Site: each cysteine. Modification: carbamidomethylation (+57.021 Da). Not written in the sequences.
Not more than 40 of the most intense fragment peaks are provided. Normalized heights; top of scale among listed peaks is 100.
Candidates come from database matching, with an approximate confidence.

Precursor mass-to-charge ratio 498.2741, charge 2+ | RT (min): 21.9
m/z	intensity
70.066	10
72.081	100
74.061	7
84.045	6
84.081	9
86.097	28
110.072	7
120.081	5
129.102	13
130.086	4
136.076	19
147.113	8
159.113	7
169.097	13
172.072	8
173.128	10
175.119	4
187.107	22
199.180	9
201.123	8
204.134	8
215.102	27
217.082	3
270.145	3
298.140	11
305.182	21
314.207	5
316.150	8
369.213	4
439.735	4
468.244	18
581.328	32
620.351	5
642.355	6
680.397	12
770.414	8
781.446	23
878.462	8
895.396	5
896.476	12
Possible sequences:
  VDTVLYTGK	confident
Elemental formula: C45H74N10O15
Calculated mass: 994.5335 Da
Precursor mass error: +0.1 ppm
Matched intensity: 81%
Protein: protein-glutamine gamma-glutamyltransferase (NEZAVI_LOCUS76, A0A9P0H0D0)
Protein positions: 529-537
Species: Nezara viridula
Precursor neutral mass: 994.534 Da
Peak assignments:
72.081 → imm V
74.061 → imm T
84.081 → imm K-17
86.097 → imm L/I
129.102 → y1-18
130.086 → y1-17
136.076 → imm Y
147.113 → y1
173.128 → int(TV-28)
187.107 → a2
201.123 → int(TV)
204.134 → y2
215.102 → b2
217.082 → int(DT)
298.140 → b3-18
305.182 → y3
314.207 → int(TVL)
316.150 → b3
439.735 → y8-18(2+)
468.244 → y4
581.328 → y5
680.397 → y6
781.446 → y7
878.462 → y8-18
896.476 → y8

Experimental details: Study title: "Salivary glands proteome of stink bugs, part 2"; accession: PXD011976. The sample was sourced from Nezara viridula. Experimental condition: material: salivary glands; sex and stage: mature female; extract: soluble protein extract, trypsin digest. The proteins underwent trypsin digestion. The spectra were recorded on Q Exactive Plus.